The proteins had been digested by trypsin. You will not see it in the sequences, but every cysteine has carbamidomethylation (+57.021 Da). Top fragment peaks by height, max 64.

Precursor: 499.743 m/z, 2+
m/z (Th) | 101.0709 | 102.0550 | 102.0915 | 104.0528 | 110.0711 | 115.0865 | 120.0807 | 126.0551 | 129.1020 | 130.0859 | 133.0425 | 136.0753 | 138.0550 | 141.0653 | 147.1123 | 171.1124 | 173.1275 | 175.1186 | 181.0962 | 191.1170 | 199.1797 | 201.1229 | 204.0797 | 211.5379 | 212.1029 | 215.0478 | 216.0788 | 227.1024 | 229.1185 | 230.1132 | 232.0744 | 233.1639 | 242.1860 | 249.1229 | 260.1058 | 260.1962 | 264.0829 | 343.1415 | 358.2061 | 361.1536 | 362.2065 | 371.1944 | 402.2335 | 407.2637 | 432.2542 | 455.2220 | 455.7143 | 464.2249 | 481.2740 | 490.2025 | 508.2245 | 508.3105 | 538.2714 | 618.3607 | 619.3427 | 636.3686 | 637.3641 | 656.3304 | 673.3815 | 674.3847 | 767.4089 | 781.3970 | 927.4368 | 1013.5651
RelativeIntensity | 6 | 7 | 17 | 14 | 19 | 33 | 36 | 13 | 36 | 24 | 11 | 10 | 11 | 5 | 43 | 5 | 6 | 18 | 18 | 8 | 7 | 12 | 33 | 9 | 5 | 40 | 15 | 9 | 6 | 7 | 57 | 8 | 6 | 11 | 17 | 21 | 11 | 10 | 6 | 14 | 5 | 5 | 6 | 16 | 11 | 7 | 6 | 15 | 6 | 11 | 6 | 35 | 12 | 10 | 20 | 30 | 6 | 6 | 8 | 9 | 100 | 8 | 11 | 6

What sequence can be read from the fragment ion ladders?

The precursor at m/z 499.743 with charge 2+ has a neutral mass of 997.471 Da.

y series | from C-terminus | start H2O + H+ (19.018):
y1 147.1123: +128.0945 = K
y2 260.1962: +113.0839 = L/I
y3 407.2637: +147.0675 = F
y4 508.3105: +101.0468 = T
y5 636.3686: +128.0581 = Q
y6 767.4089: +131.0403 = M
y7 927.4368: +160.0279 = C(+57.02)
From the last y ion up to MH+: 71.04 = A

For the matched peptide, ACMQTFLK, the calculated mass is 997.473 Da. The mass differences alone cannot distinguish L from I.

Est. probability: 99%
Peak labels: imm Q = 101.0709, imm M = 104.0528, imm F = 120.0807, y1-H2O = 129.1020, y1-NH3 = 130.0859, imm C(cam) = 133.0425, y1 = 147.1123, a2 = 204.0797, internal QT-H2O = 212.1029, internal QT = 230.1132, b2 = 232.0744, y2-H2O = 242.1860, internal TF = 249.1229, internal MQ = 260.1058, y2 = 260.1962, internal MQT-H2O = 343.1415, internal MQT = 361.1536, internal TFL = 362.2065, y3 = 407.2637, y7-H2O++ = 455.2220, y7-NH3++ = 455.7143, y7++ = 464.2249, internal MQTF = 508.2245, y4 = 508.3105, y5-H2O = 618.3607, y5-NH3 = 619.3427, y5 = 636.3686, y5 iso1 = 637.3641, y6 = 767.4089, y7 = 927.4368